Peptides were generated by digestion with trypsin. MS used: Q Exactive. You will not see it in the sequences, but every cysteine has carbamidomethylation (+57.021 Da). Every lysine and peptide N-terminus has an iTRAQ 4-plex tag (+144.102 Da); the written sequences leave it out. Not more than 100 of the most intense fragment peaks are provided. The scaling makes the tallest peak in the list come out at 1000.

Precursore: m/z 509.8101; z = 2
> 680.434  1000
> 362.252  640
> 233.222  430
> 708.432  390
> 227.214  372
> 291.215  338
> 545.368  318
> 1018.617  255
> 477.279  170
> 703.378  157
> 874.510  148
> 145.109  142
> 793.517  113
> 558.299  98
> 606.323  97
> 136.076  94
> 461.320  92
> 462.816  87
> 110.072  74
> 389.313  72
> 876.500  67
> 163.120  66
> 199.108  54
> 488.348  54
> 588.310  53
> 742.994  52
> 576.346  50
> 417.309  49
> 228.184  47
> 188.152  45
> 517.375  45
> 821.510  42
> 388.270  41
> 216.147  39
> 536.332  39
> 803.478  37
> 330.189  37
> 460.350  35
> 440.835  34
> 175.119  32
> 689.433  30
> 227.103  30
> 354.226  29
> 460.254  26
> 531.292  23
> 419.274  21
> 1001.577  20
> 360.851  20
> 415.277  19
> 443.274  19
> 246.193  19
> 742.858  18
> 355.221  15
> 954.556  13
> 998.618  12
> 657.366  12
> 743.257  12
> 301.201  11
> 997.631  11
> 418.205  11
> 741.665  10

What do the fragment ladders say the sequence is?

Since the precursor at m/z 509.8101 has charge 2+, its neutral mass is 1017.606 Da.

y ladder from the C-terminus, baseline water + proton = 19.018:
y1 291.215: +272.197 = K(+144.10)
y2 362.252: +71.037 = A
y3 461.320: +99.068 = V
y4 576.346: +115.026 = D
y5 689.433: +113.087 = L/I
y6 803.478: +114.045 = N
MH+ - last y ion: 215.13 = A with the terminal +144.10

The b series goes from the N-terminus, and its starting value is a proton (1.007):
b1 216.147: +215.140 = A with the terminal +144.10
b2 330.189: +114.042 = N
b3 443.274: +113.085 = L/I
b4 558.299: +115.025 = D
b5 657.366: +99.067 = V
Gap between the last b ion and the whole peptide (MH+, less water): 343.24 = a gap, perhaps A + K(+144.10)

We match the spectrum to ANLDVAK, calculated mass 1017.606 Da. The steps do not tell L from I, so the letters chosen there are not shown by the ladders.

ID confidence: high
Assignments: 145.109 is whole tag; 188.152 is a1; 216.147 is b1; 291.215 is y1; 330.189 is b2; 362.252 is y2; 415.277 is a3; 443.274 is b3; 461.320 is y3; 558.299 is b4; 576.346 is y4; 657.366 is b5; 689.433 is y5; 803.478 is y6; 1018.617 is precursor
Further peaks fit a co-eluting peptide: KAGYLPEDAK (3+, m/z 508.63): 477.279 is y3; 545.368 is b3; 606.323 is y4; 703.378 is y5; 708.432 is b4; 821.510 is b5